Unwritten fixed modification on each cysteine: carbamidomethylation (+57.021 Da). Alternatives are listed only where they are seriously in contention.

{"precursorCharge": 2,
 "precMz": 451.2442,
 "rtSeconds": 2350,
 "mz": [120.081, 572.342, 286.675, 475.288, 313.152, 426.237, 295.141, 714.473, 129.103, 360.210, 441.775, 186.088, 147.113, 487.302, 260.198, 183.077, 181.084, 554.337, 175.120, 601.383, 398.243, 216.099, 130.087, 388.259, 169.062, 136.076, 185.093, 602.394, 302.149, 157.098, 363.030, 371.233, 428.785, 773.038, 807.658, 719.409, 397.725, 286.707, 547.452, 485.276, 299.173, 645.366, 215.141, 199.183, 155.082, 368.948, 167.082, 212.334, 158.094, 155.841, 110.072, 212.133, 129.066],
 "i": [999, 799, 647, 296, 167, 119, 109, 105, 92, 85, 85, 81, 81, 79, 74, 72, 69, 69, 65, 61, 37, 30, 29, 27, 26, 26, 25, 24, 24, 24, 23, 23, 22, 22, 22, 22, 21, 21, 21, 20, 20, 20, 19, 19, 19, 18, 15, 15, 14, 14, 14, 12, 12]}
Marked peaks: y1 (147.113), y2 (260.198), y3 (388.259), y4 (475.288), y5 (572.342), y5++ (286.675), y6 (719.409), y6++ (360.210), b2 (183.077), y1-H2O (129.103), y1-NH3 (130.087), y3-NH3 (371.233), y5-H2O (554.337), a2 (155.082), a3 (302.149), int(PS-CO) (157.098), int(PS-H2O) (167.082), int(PS) (185.093), int(SQ) (216.099), int(PSQ-H2O) (295.141), int(PSQ) (313.152), int(PSQL) (426.237), immonium F (120.081)
Hits:
* (-17.03)-QAFPSQLK	very strong, 99%
PTMs: cyclisation to pyroglutamate on the N-terminus | Chemical formula: C42H64N10O12 | Calculated mass: 900.4705 Da | Mass error: +3.7 ppm | Intensity explained: 79% | Backbone bonds with an ion: 6 of 7 | Protein match: Bromodomain adjacent to zinc finger domain protein 2B (BAZ2B, Q9UIF8) | Position in protein: 436-443

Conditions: Taxon: Homo sapiens. Peptides were generated by digestion with trypsin. Fragmentation was done with HCD.